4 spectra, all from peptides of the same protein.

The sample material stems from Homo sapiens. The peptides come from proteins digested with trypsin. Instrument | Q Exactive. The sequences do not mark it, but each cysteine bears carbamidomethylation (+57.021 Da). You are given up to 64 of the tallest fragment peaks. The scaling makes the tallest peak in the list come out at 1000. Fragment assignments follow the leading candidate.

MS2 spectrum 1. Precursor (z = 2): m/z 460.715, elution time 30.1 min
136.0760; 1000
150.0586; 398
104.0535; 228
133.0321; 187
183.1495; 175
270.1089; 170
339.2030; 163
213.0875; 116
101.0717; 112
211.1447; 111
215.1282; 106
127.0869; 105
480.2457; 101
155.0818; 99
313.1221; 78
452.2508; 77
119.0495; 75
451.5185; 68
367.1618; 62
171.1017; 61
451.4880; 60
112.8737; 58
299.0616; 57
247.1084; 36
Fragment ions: 150.0586: y1, 313.1221: y2, 155.0818: b2, 270.1089: b3, 367.1618: b4, 480.2457: b5, 127.0869: a2, 452.2508: a5, 183.1495: int(PL-28), 211.1447: int(PL), 213.0875: int(PD), 339.2030: int(PLQ), 101.0717: immonium Q, 104.0535: immonium M, 136.0760: immonium Y
First choice: GPDPLQYM (prob. 0.99)

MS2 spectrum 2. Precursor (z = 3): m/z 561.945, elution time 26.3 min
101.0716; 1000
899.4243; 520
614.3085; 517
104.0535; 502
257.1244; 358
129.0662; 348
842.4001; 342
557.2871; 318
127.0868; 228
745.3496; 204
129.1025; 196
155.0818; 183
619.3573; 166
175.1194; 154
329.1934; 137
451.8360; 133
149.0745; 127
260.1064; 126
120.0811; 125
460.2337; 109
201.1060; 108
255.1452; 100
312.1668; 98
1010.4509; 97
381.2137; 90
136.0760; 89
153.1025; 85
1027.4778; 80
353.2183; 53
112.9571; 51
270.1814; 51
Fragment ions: 175.1194: y1, 329.1934: y3, 460.2337: y4, 557.2871: y5, 614.3085: y6, 745.3496: y7, 842.4001: y8, 899.4243: y9, 1027.4778: y10, 129.0662: b2, 257.1244: b3, 255.1452: y2-17, 312.1668: y3-17, 1010.4509: y10-17, 101.0716: a2, 127.0868: int(GP-28), 155.0818: int(GP), 260.1064: int(MQ), 270.1814: int(LGV), 104.0535: immonium M
First choice: GAQLGVMQGPMGPMGPR (prob. 0.99)

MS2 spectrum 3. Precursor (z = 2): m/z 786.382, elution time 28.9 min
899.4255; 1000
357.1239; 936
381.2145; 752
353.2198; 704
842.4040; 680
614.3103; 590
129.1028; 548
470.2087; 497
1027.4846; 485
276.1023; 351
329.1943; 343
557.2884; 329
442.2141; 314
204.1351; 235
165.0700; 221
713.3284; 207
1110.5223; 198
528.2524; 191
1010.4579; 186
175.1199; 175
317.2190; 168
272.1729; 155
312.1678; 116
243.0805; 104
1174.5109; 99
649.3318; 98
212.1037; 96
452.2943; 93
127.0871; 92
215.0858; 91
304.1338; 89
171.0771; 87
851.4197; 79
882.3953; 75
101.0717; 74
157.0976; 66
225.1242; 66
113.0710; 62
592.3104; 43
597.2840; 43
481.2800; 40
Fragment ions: 175.1199: y1, 272.1729: y2, 329.1943: y3, 557.2884: y5, 614.3103: y6, 842.4040: y8, 899.4255: y9, 1027.4846: y10, 1174.5109: y11, 312.1678: y3-17, 597.2840: y6-17, 882.3953: y9-17, 1010.4579: y10-17, 1110.5223: y11-64, 225.1242: b2-17, 381.2145: b4-17, 481.2800: b5-64, 528.2524: b5-17, 713.3284: b7-17, 101.0717: a1, 129.1028: int(GV-28), 157.0976: int(GV), 276.1023: int(M[+15.9949]Q), 304.1338: int(GVM[+15.9949])
First choice: QLGVM[+15.9949]QGPMGPMGPR (prob. 0.99)

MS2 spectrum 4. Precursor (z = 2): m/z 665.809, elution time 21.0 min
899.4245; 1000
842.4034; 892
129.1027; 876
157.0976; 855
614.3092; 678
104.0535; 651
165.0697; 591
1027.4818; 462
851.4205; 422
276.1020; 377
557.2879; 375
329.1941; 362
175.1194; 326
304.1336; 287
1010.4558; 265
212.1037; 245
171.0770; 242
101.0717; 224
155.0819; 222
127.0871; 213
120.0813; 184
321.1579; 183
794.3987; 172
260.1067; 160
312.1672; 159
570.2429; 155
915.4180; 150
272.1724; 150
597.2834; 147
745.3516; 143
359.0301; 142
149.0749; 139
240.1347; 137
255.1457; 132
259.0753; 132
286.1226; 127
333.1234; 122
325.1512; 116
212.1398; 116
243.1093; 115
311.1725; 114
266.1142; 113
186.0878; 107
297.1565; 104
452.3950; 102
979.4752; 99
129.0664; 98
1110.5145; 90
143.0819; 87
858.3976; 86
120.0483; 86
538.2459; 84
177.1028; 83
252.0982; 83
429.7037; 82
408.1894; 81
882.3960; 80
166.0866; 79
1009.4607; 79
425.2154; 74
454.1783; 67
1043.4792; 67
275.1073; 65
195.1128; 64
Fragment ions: 175.1194: y1, 272.1724: y2, 329.1941: y3, 557.2879: y5, 614.3092: y6, 745.3516: y7, 842.4034: y8, 899.4245: y9, 1027.4818: y10, 157.0976: b2, 304.1336: b3, 255.1457: y2-17, 312.1672: y3-17, 597.2834: y6-17, 882.3960: y9-17, 1010.4558: y10-17, 1110.5145: y11-64, 240.1347: b3-64, 286.1226: b3-18, 425.2154: b5-64, 129.1027: a2, 127.0871: int(GP-28), 155.0819: int(GP), 186.0878: int(QG), 276.1020: int(M[+15.9949]Q), 333.1234: int(M[+15.9949]QG), 101.0717: immonium Q, 104.0535: immonium M
First choice: GVM[+15.9949]QGPMGPMGPR (prob. 0.99)

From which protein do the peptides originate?
Collagen alpha-1(II) chain (COL2A1, P02458).

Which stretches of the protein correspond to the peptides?
GAQLGVMQGPMGPMGPR (193-209), QLGVMQGPMGPMGPR (195-209), GVMQGPMGPMGPR (197-209), GPDPLQYM (1232-1239).

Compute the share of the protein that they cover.
Residue count: 25 covered of 1487 total (2%).